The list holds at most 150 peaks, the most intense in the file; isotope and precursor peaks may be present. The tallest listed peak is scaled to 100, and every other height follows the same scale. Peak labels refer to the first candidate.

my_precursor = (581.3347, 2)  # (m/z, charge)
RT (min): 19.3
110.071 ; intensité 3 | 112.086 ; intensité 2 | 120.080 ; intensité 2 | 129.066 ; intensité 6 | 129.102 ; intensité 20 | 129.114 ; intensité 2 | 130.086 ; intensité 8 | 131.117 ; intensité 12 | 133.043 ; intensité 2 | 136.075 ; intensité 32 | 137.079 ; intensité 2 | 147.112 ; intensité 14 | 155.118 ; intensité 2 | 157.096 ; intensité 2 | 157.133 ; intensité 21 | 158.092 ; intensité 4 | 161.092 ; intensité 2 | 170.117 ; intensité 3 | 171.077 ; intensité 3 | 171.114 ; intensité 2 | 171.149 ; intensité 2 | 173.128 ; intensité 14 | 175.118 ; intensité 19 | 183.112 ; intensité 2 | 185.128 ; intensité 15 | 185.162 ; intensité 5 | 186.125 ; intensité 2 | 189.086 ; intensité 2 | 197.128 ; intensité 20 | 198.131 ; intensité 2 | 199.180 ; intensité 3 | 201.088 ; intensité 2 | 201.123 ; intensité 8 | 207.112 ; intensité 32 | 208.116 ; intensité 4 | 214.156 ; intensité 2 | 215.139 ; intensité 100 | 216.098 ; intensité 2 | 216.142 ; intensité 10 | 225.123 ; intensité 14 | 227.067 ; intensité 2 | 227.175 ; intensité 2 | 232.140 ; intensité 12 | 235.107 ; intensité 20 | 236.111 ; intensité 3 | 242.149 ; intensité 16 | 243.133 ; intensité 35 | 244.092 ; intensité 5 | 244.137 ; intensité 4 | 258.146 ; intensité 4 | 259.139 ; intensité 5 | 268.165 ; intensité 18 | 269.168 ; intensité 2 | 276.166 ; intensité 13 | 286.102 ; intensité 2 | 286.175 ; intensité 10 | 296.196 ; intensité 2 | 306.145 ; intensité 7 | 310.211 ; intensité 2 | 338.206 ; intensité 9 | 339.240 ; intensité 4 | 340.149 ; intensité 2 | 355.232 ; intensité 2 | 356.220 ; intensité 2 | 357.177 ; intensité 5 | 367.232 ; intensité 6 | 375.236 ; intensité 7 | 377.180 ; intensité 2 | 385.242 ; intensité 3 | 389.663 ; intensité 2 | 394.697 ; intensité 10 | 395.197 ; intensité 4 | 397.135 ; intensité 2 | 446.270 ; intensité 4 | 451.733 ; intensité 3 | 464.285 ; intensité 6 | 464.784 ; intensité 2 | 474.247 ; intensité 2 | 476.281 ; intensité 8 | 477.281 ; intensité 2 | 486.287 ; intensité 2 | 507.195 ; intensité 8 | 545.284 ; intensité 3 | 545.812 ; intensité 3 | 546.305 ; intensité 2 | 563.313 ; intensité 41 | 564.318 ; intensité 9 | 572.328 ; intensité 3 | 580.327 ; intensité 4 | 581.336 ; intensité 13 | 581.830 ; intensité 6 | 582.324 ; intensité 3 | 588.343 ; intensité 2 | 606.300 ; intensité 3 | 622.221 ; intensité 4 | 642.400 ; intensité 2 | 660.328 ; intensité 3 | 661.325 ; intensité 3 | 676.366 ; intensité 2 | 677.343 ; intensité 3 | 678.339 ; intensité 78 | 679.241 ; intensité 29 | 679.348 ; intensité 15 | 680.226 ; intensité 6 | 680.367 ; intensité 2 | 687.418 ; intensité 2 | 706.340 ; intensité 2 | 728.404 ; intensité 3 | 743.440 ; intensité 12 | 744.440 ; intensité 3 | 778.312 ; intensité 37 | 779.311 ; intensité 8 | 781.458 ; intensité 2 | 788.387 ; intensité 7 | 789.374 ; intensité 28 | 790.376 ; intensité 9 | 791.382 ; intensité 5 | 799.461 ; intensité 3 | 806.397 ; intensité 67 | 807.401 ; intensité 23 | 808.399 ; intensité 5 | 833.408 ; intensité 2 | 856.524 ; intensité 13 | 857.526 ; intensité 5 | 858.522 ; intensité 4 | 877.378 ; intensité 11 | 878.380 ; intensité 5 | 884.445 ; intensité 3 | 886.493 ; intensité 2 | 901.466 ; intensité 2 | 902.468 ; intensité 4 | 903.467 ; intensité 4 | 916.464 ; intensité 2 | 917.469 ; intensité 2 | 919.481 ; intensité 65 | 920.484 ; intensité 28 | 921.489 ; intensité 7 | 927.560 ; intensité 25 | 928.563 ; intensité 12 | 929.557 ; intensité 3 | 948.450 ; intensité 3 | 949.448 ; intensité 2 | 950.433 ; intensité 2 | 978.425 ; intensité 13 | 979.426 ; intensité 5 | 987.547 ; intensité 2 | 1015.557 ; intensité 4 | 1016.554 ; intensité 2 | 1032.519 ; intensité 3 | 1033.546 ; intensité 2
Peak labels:
* 147.11 = y1
* 486.29 = y4
* 743.44 = y6
* 856.52 = y7
* 927.56 = y8
* 464.29 = y8++
* 545.81 = y9++
* 235.11 = b2
* 306.15 = b3
* 1015.56 = b9
* 129.10 = y1-H2O
* 130.09 = y1-NH3
* 258.15 = y2-H2O
* 207.11 = a2
* 572.33 = precursor-H2O++
* 581.34 = precursor++
* 112.09 = R-NH3 immonium
* 129.11 = R immonium
* 136.08 = Y immonium
* 137.08 = Y immonium 13C
* 208.12 = a2 13C
* 236.11 = b2 13C
* 464.78 = y8++ 13C
* 744.44 = y6 13C
* 857.53 = y7 13C
* 858.52 = y7 13C2
* 928.56 = y8 13C
* 1016.55 = b9 13C
Candidate: AYAITRPIEK
Probability correct: 99%
Modified residues: none
Theoretical neutral mass: 1160.6554 Da
Precursor mass error: -0.4 ppm
Explained intensity: 19%
Measured neutral mass: 1160.655 Da

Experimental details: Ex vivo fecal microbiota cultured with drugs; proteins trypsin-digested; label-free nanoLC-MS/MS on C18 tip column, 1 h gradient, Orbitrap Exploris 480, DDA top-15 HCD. Recorded for this sample: organism: human gut metagenome; material: feces (ex vivo cultured gut microbiota). Proteolysis: trypsin. Spectra were recorded on Orbitrap Exploris 480 using HCD fragmentation.